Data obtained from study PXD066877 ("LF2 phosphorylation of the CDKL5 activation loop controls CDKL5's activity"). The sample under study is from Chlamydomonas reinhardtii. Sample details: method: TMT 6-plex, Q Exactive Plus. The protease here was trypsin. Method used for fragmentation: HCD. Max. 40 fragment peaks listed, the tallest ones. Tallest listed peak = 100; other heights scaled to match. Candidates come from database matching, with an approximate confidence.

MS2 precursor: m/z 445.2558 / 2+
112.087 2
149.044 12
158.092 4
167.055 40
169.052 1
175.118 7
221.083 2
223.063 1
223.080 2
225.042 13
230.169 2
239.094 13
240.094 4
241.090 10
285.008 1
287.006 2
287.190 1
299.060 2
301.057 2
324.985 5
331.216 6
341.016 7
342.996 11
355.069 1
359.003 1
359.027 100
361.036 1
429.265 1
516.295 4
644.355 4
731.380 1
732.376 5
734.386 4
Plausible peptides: {"[TMT6plex]-GAASAGAR": "90%"}
Mods: a TMT 6/10/11-plex tag on the N-terminus | Formula: C33[13C]4H65N12[15N]O12 | Error: -1.1 ppm | Share of listed intensity explained: 9% | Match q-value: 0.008 | Neutral mass: 888.497 Da
Labelled peaks: 175.118: y1 | 287.190: b1 | 429.265: b3 | 516.295: b4 | 644.355: b6 | 158.092: y1-NH3 | 112.087: imm. R-NH3 | 230.169: whole tag